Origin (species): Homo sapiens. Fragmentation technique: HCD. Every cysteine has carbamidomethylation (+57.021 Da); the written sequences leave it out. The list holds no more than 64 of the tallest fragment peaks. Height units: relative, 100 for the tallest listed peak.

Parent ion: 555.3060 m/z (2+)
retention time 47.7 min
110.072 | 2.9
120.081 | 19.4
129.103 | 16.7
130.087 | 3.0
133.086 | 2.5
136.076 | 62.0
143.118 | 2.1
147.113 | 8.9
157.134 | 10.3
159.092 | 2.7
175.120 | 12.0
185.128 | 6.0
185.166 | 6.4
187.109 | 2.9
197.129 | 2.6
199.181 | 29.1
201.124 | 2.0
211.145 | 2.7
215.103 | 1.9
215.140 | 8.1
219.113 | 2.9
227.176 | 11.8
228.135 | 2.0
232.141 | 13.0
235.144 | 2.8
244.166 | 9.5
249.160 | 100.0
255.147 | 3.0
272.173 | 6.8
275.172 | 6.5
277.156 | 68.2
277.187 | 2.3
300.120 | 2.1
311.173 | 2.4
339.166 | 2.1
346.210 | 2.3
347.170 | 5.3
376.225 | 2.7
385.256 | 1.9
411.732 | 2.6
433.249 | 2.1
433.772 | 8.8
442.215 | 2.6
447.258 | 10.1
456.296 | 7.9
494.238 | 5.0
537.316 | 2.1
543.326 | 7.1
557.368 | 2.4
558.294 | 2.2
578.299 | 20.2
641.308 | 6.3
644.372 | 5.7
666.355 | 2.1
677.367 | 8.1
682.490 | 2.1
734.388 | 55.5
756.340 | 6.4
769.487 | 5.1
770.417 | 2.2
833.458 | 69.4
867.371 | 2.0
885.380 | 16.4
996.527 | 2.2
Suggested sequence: LYVGVMTAQK
Confidence in the match: 0.99
PTMs: none; Molecular formula: C50H84N12O14S; Matched intensity: 62%; Protein match: Chondroitin sulfate synthase 3 (CHSY3, Q70JA7); Position in protein: 173-182; Residues whose order the peaks leave open: none
Assignments: a2 = 249.160, y8 = 833.458, b2 = 277.156, imm(Y) = 136.076, y7 = 734.388, y5 = 578.299, y1-H2O = 129.103, y4 = 447.258, y1 = 147.113, y6 = 677.367, y2 = 275.172, y1-NH3 = 130.087, b3 = 376.225, y3 = 346.210, y9 = 996.527, b4 = 433.249